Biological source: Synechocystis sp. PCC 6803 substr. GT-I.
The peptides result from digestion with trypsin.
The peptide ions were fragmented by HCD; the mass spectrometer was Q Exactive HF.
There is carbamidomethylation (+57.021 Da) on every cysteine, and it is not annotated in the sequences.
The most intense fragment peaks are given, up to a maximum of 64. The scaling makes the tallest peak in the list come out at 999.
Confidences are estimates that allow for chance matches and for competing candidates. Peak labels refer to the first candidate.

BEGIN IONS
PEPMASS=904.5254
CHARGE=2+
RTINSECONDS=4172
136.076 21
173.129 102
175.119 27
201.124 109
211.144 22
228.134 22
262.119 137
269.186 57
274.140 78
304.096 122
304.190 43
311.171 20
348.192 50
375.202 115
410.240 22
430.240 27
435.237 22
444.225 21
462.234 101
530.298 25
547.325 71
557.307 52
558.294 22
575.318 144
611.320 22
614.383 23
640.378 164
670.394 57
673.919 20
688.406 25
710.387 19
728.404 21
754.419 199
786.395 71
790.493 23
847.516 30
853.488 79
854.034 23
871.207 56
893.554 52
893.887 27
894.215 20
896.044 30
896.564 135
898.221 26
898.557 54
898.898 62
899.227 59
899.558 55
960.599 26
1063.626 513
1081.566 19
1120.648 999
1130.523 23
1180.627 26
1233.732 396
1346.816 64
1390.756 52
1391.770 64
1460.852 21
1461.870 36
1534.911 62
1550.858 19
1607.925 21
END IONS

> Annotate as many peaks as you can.
173.129 a(2)
201.124 b(2)
211.144 int(PL)
228.134 int(NL)
262.119 int(FN)
274.140 y(3)
311.171 int(VNP)
348.192 b(3)
375.202 int(FNL)
430.240 y(4)
444.225 b(4)-H2O
462.234 b(4)
547.325 a(5)
557.307 b(5)-H2O
558.294 b(5)-NH3
575.318 b(5)
640.378 y(6)
670.394 b(6)-H2O
688.406 b(6)
728.404 b(7)-NH3
754.419 y(7)
853.488 y(8)
1063.626 y(10)
1120.648 y(11)
1233.732 y(12)
1346.816 y(13)
1460.852 y(14)
1534.911 b(14)
1607.925 y(15)

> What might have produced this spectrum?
{"TVFNLLGPLVNPLRPTG": "99%"}